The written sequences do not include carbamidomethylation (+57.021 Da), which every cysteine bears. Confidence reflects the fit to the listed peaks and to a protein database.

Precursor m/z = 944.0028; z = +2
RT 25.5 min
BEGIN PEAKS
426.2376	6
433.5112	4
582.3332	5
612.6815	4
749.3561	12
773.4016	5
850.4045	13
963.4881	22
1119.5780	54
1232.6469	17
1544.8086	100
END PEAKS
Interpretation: SGVVPSQIGVITPYEGQR (high, 90%)
Monoisotopic mass: 1885.9898 Da | Error: +0.7 ppm | Share of listed intensity explained: 85% | Bonds covered: 5 of 17 | Protein match: Regulator of nonsense transcripts 1 homolog (UPF1, Q9FJR0) | Location: 803-820 | Taxon: Arabidopsis thaliana
Interpreted peaks: 426.2376 int PSQI; 749.3561 y6; 850.4045 y7; 963.4881 y8; 1119.5780 y10; 1544.8086 y14

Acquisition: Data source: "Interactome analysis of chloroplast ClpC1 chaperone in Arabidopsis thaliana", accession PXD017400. Source species: Arabidopsis thaliana. Sample details: material: rosette leaf, StrepTactin affinity eluate. The enzyme used for digestion was trypsin. Which instrument? Q Exactive.